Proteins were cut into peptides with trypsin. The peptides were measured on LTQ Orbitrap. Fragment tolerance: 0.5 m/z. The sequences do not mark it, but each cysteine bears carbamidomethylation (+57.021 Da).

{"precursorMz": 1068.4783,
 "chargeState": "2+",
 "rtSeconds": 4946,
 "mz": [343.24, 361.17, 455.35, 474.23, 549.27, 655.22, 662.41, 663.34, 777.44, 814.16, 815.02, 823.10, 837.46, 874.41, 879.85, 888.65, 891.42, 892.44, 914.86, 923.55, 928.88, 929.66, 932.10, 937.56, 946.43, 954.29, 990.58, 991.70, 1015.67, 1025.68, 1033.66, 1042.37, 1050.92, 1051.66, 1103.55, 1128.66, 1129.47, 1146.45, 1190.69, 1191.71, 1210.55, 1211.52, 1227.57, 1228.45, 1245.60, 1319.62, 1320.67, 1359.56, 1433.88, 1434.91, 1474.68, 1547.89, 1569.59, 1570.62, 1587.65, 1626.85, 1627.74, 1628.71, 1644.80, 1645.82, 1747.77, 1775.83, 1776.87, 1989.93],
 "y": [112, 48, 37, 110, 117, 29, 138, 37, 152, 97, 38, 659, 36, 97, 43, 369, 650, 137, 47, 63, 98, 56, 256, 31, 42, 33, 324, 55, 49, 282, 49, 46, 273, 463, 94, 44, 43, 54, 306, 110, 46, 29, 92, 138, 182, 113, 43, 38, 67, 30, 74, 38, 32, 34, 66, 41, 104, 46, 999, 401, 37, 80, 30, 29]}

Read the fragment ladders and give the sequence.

The 2+ precursor ion, m/z 1068.4783, has neutral mass 2134.942 Da.

Here is the y series, read from the C-terminus and starting from water plus a proton (19.018):
y(n) 549.27: +530.25 = a gap that this step does not resolve
y(n) 662.41: +113.14 = L/I
y(n) 777.44: +115.03 = D
y(n) 891.42: +113.98 = N
y(n) 990.58: +99.16 = V
y(n) 1103.55: +112.97 = L/I
y(n) 1190.69: +87.14 = S
y(n) 1319.62: +128.93 = E
y(n) 1547.89: +228.27 = possibly D + L/I, or E + V, or M + P, or N + N
y(n) 1644.80: +96.91 = P
y(n) 1775.83: +131.03 = M
From the last y ion up to MH+: 360.12 = a gap that this step does not resolve

The b series is read from the N-terminus and starts from a proton (1.007):
b(n) 361.17: +360.16 = a gap that this step does not resolve
b(n) 946.43: +585.26 = a gap that this step does not resolve
b(n) 1146.45: +200.02 = possibly A + E, or L/I + S, or T + V
b(n) 1245.60: +99.15 = V
b(n) 1359.56: +113.96 = N
b(n) 1474.68: +115.12 = D
b(n) 1587.65: +112.97 = L/I
b(n) 1747.77: +160.12 = C(+57.02)
b(n) 1989.93: +242.16 = possibly E + L/I, or K/Q + N
Last b -> MH+ - H2O (whole peptide): 128.01 = K/Q

Sequence with mass gaps: {360.16}MP{228.27}ESLVNDLC{242.16}(K/Q). L stands for leucine or isoleucine, which have the same mass.

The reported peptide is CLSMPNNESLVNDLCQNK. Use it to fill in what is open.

- C(cam)LS: calculated 360.147, observed 360.16
- NN: calculated 228.086, observed 228.27
- QN: calculated 242.102, observed 242.16
Peptide mass: 2134.945 Da (calculated).

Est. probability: 0.99
Ions assigned:
- 549.27: y4
- 662.41: y5
- 777.44: y6
- 891.42: y7
- 990.58: y8
- 1103.55: y9
- 1190.69: y10
- 1319.62: y11
- 1547.89: y13
- 1644.80: y14
- 823.10: y14^2
- 1775.83: y15
- 888.65: y15^2
- 932.10: y16^2
- 361.17: b3
- 946.43: b8
- 1146.45: b10
- 1245.60: b11
- 1359.56: b12
- 1474.68: b13
- 1587.65: b14
- 1747.77: b15
- 1989.93: b17
- 874.41: y7-NH3
- 1626.85: y14-H2O
- 1627.74: y14-NH3
- 814.16: y14-H2O^2
- 343.24: b3-H2O
- 474.23: b4-H2O
- 1128.66: b10-H2O
- 1227.57: b11-H2O
- 1228.45: b11-NH3
- 1569.59: b14-H2O
- 1570.62: b14-NH3
- 663.34: y5 M+1
- 892.44: y7 M+1
- 991.70: y8 M+1
- 1191.71: y10 M+1
- 1320.67: y11 M+1
- 1628.71: y14-NH3 M+1
- 1645.82: y14 M+1
- 1776.87: y15 M+1